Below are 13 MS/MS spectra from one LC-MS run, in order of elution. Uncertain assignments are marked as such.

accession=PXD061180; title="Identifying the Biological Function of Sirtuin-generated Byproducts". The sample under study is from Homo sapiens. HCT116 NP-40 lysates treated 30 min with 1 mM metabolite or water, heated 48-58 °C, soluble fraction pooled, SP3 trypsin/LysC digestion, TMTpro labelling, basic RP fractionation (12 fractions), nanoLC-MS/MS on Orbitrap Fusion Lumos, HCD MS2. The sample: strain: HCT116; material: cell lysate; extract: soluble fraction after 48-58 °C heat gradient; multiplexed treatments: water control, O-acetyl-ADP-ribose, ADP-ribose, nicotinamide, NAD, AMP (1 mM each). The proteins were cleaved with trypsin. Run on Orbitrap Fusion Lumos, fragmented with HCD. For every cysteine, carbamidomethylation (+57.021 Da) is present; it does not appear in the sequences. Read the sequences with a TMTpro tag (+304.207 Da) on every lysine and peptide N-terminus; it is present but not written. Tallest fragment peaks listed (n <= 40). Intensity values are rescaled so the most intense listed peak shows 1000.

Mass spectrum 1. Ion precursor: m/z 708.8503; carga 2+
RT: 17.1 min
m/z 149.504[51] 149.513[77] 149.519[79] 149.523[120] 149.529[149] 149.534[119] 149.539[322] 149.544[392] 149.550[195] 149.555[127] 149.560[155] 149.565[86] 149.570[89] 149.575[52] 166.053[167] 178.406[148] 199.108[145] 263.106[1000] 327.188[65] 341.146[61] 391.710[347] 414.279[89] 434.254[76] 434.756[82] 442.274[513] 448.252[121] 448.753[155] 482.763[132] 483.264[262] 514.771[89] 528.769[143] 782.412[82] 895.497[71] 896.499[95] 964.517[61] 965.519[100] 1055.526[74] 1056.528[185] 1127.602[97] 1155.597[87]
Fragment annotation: 166.053 (y1 +M[Oxidation]), 263.106 (y2 +P), 442.274 (b1 +H), 782.412 (b4 +PNE), 391.710 (b4++), 895.497 (b5 +I), 448.252 (b5++), 1055.526 (b6 +C), 199.108 (y2-CH4SO), 414.279 (a1), 341.146 (int PNE)
Candidate sequences: {"HPNEICVPM[Oxidation]": "confident"}
Precursor error: -0.1 ppm
Intensity explained: 41%
Bond coverage: 6 of 8

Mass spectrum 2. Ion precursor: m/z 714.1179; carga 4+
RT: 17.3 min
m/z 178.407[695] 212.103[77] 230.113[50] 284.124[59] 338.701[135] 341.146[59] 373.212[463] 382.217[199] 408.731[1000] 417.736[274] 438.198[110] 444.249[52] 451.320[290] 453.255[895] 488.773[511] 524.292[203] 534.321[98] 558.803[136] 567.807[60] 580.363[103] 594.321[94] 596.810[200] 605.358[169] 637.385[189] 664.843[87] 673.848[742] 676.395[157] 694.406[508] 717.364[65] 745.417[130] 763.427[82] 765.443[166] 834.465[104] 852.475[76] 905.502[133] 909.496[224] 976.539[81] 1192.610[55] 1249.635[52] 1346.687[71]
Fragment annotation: 451.320 (y1 +K), 580.363 (y2 +E), 637.385 (y3 +G), 694.406 (y4 +G), 765.443 (y5 +A), 852.475 (y6 +S), 909.496 (y7 +G), 1192.610 (y10 +PGE), 596.810 (y10++), 1249.635 (y11 +G), 1346.687 (y12 +P), 673.848 (y12++), 717.364 (y13++ +S), 534.321 (b3 +SAA), 605.358 (b4 +A), 676.395 (b5 +A), 763.427 (b6 +S), 834.465 (b7 +A), 905.502 (b8 +A), 976.539 (b9 +A), 338.701 (y4-H2O++), 417.736 (y6-H2O++), 664.843 (y12-H2O++), 745.417 (b6-H2O), 212.103 (int GPG), 230.113 (int AAS), 284.124 (int PGE), 341.146 (int GPGE), 438.198 (int PGPGE)
Candidate sequences: {"SAAAASAAAASAASGSPGPGEGSAGGEK": "confident"}
Precursor error: +1.0 ppm
Intensity explained: 51%
Bond coverage: 18 of 27

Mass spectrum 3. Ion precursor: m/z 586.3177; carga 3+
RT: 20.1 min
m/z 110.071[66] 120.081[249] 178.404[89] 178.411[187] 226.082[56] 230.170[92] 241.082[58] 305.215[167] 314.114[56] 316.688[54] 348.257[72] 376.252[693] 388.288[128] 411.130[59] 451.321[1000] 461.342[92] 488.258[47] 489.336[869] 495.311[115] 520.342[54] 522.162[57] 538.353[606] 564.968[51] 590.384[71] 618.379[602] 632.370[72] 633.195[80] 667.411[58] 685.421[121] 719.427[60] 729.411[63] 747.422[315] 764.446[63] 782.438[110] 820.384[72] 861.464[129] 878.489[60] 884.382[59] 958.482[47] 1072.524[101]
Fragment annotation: 451.321 (y1 +K), 538.353 (y2 +S), 685.421 (y3 +F), 782.438 (y4 +N[Ammonia-loss]), 376.252 (b1 +A), 489.336 (b2 +I), 618.379 (b3 +E), 747.422 (b4 +E), 861.464 (b5 +N), 1072.524 (b7 +NN[Ammonia-loss]), 520.342 (y2-H2O), 667.411 (y3-H2O), 729.411 (b4-H2O), 958.482 (b6-NH3), 348.257 (a1), 461.342 (a2), 590.384 (a3), 719.427 (a4), 120.081 (imm(F)), 305.215 (whole tag)
Candidate sequences: {"AIEENNN[Ammonia-loss]FSK": "possible", "AIEENN[Ammonia-loss]NFSK": "unlikely", "ALEENNN[Ammonia-loss]FSK": "unlikely"}

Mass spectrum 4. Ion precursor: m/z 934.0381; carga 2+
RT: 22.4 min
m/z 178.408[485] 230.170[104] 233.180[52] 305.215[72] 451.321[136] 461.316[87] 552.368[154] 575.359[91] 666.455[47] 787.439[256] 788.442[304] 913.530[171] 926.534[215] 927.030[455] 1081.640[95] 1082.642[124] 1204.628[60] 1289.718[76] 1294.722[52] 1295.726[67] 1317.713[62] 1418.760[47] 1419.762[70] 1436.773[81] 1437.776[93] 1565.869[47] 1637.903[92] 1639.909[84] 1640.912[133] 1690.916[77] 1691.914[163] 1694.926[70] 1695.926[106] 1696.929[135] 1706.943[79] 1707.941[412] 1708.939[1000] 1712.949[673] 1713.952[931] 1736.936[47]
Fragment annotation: 451.321 (y1 +K), 552.368 (y2 +T), 461.316 (b1 +R), 575.359 (b2 +N), 787.439 (b4 +PD), 305.215 (whole tag)
Candidate sequences: {"RNPDTQWITK": "likely"}

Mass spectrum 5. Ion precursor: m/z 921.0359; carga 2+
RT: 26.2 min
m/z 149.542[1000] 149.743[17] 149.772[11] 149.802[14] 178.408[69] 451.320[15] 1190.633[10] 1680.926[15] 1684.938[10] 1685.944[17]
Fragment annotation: 451.320 (y1 +K), 1190.633 (b9)
Candidate sequences: {"QAASSLQQ[Deamidated]ASLK": "unlikely", "QAASSLQ[Deamidated]QASLK": "unlikely", "Q[Deamidated]AASSLQQASLK": "unlikely"}
Positional isomers that this scan does not fully resolve.

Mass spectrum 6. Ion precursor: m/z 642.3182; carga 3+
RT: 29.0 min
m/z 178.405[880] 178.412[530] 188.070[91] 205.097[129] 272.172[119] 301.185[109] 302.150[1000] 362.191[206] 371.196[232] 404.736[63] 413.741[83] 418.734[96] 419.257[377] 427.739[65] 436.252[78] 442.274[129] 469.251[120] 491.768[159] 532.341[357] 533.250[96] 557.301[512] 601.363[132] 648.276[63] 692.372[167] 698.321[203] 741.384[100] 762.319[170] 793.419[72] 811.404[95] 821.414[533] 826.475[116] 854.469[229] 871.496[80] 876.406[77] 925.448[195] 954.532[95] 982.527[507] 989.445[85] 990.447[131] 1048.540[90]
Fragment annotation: 272.172 (y2 +PR), 533.250 (y4 +NM[Oxidation]), 648.276 (y5 +D), 762.319 (y6 +N), 989.445 (y8 +NI), 419.257 (b1 +N), 532.341 (b2 +L), 692.372 (b3 +C), 821.414 (b4 +E), 1048.540 (b6 +IN), 469.251 (y4-CH4SO), 698.321 (y6-CH4SO), 811.404 (y7-CH4SO), 925.448 (y8-CH4SO), 793.419 (a4), 990.447 (y8 13C)
Candidate sequences: {"NLCEININDNM[Oxidation]PR isolated at M+2": "confident"}
Intensity explained: 34%
Bond coverage: 10 of 12

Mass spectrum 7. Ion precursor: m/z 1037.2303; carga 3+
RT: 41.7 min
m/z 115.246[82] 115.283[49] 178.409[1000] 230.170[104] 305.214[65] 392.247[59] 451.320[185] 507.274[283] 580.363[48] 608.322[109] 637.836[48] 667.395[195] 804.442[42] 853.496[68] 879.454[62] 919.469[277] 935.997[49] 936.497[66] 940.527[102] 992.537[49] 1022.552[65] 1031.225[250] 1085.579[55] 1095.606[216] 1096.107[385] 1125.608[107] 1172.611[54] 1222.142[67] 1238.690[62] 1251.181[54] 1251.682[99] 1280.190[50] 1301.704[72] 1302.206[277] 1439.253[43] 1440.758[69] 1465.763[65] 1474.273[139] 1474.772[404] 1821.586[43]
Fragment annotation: 451.320 (y1 +K), 580.363 (y2 +E), 667.395 (y3 +S), 853.496 (y5 +SV), 940.527 (y6 +S), 1125.608 (y8 +GQ), 1238.690 (y9 +L), 1095.606 (y18++), 1251.181 (y21++ +PVD), 1301.704 (y22++ +T), 392.247 (b1 +S), 507.274 (b2 +D), 608.322 (b3 +T), 804.442 (b5 +PV), 919.469 (b6 +D), 637.836 (b9++ +AQR), 879.454 (b14++), 935.997 (b15++ +I), 992.537 (b16++ +L), 1031.225 (precursor-NH3+++), 305.214 (whole tag), 936.497 (b15++ 13C), 1096.107 (y18++ 13C), 1251.682 (y21++ 13C), 1302.206 (y22++ 13C)
Candidate sequences: {"SDTPVDAQRPIGSEILGQSSVSEK isolated at M+1": "confident"}
Intensity explained: 59%
Bond coverage: 14 of 23

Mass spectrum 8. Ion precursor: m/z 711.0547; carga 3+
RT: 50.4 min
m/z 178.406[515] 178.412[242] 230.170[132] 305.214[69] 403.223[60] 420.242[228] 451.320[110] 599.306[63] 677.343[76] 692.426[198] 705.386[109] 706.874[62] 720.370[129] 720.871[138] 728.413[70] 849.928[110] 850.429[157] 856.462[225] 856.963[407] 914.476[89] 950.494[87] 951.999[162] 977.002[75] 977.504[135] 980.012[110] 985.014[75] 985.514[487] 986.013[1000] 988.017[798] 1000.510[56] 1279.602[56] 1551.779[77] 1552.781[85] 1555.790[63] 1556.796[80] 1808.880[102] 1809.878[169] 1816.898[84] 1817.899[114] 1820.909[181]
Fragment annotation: 451.320 (y1 +K), 692.426 (y4 +GPS), 856.462 (y15++), 420.242 (b1 +D), 677.343 (b4 +AGE), 705.386 (precursor-NH3+++), 305.214 (whole tag), 856.963 (y15++ 13C)
Candidate sequences: {"DAGEGGLSLAIEGPSK with a sodium ion in place of a proton (+21.982 Da); the site is not settled": "possible"}

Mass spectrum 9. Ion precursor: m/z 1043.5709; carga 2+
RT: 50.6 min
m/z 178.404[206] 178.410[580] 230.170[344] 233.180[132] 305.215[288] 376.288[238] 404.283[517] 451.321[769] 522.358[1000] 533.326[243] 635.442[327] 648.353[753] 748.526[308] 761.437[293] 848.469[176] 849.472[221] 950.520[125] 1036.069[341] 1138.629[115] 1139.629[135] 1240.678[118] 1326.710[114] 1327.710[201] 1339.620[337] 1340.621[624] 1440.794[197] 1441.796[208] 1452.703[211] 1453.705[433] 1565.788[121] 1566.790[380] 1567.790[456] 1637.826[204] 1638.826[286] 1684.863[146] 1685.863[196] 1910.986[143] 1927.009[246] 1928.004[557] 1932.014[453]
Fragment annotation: 451.321 (y1 +K), 522.358 (y2 +A), 635.442 (y3 +I), 748.526 (y4 +L), 404.283 (b1 +V), 533.326 (b2 +E), 648.353 (b3 +D), 761.437 (b4 +L), 848.469 (b5 +S), 376.288 (a1), 305.215 (whole tag)
Candidate sequences: {"VEDLSTCNDLIAK": "probable", "LDDLSTCNDLIAK": "unlikely"}
Another sequence also explains some of the peaks.
Precursor error: -0.0 ppm
Intensity explained: 39%
Bond coverage: 9 of 12

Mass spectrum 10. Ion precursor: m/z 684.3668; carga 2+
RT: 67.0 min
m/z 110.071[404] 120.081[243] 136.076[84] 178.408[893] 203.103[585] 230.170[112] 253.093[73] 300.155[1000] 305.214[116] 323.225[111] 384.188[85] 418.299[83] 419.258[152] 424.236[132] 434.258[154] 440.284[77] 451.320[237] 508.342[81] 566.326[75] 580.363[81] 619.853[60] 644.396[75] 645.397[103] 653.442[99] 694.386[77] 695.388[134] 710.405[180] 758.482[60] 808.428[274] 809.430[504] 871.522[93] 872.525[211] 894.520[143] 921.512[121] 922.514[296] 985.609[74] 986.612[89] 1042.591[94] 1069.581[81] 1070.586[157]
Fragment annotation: 203.103 (y2 +PS), 300.155 (y3 +P), 419.258 (b1 +N), 566.326 (b2 +F), 694.386 (b3 +Q), 808.428 (b4 +N), 921.512 (b5 +I), 120.081 (imm(F)), 305.214 (whole tag)
Candidate sequences: {"NFQNIFPPS": "confident"}
Precursor error: -1.1 ppm
Intensity explained: 34%
Bond coverage: 7 of 8

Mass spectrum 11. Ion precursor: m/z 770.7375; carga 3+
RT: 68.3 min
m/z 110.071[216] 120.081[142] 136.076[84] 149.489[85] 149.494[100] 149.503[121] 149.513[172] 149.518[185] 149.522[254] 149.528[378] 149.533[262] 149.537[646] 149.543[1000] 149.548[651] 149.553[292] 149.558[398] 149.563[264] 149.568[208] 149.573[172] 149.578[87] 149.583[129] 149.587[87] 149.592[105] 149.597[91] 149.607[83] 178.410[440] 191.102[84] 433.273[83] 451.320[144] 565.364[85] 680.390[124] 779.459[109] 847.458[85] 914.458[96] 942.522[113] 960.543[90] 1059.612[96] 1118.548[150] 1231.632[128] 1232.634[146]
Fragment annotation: 451.320 (y1 +K), 565.364 (y2 +N), 680.390 (y3 +D), 779.459 (y4 +V), 942.522 (y5 +Y), 914.458 (b4), 1118.548 (b6 +FG), 1231.632 (b7 +L), 110.071 (imm(H)), 120.081 (imm(F)), 136.076 (imm(Y)), 1232.634 (b7 13C)
Candidate sequences: {"EVW[Dioxidation]YFGLHYVDNK": "likely"}

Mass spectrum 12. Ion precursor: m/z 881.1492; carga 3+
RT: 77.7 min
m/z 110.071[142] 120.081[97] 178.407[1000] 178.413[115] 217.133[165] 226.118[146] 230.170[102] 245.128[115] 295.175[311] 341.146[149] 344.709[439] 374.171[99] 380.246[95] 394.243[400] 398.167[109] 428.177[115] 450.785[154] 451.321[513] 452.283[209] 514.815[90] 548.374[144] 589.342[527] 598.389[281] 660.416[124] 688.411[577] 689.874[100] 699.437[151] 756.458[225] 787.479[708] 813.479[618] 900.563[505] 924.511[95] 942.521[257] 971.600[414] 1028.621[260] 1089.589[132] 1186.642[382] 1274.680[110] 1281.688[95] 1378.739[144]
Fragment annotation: 451.321 (y1 +K), 598.389 (y2 +F), 699.437 (y3 +T), 756.458 (y4 +G), 813.479 (y5 +G), 942.521 (y6 +E), 1089.589 (y7 +F), 1186.642 (y8 +P), 452.283 (b1 +F), 589.342 (b2 +H), 295.175 (b2++), 688.411 (b3 +V), 344.709 (b3++), 787.479 (b4 +V), 394.243 (b4++), 900.563 (b5 +I), 450.785 (b5++), 971.600 (b6 +A), 1028.621 (b7 +G), 514.815 (b7++), 924.511 (y6-H2O), 660.416 (a3), 217.133 (int PF-CO), 226.118 (int PQ), 245.128 (int PF), 341.146 (int PQD), 374.171 (int PFE), 398.167 (int GPQD), 428.177 (int PQDS), 110.071 (imm(H)), 120.081 (imm(F))
Candidate sequences: {"FHVVIAGPQDSPFEGGTFK": "confident"}
Precursor error: +2.3 ppm
Intensity explained: 82%
Bond coverage: 15 of 18

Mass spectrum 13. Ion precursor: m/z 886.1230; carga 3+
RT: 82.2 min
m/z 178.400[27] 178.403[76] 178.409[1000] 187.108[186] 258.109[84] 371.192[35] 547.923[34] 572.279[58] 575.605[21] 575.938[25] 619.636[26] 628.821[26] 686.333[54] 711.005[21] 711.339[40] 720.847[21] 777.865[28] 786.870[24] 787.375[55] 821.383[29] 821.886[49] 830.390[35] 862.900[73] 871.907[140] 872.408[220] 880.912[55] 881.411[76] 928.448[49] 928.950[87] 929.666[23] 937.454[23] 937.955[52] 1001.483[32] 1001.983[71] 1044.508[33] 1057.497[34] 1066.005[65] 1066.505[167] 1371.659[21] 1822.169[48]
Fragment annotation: 187.108 (y2 +PA), 572.279 (b8++), 628.821 (b9++ +I), 1371.659 (b10 +D), 686.333 (b10++), 786.870 (b12++ +SN), 830.390 (b13++ +S), 880.912 (b14++ +T), 937.454 (b15++ +I), 1001.483 (b16++ +Q), 1066.005 (b17++ +E), 720.847 (b11-H2O++), 777.865 (b12-H2O++), 821.383 (b13-H2O++), 871.907 (b14-H2O++), 928.448 (b15-H2O++), 1057.497 (b17-NH3++), 371.192 (int IQE), 821.886 (b13-H2O++ 13C), 872.408 (b14-H2O++ 13C), 881.411 (b14++ 13C), 928.950 (b15-H2O++ 13C), 1001.983 (b16++ 13C)
Candidate sequences: {"NGPGFHNDIDSNSTIQEILIPA": "probable"}
Precursor error: +0.3 ppm
Intensity explained: 44%
Bond coverage: 10 of 21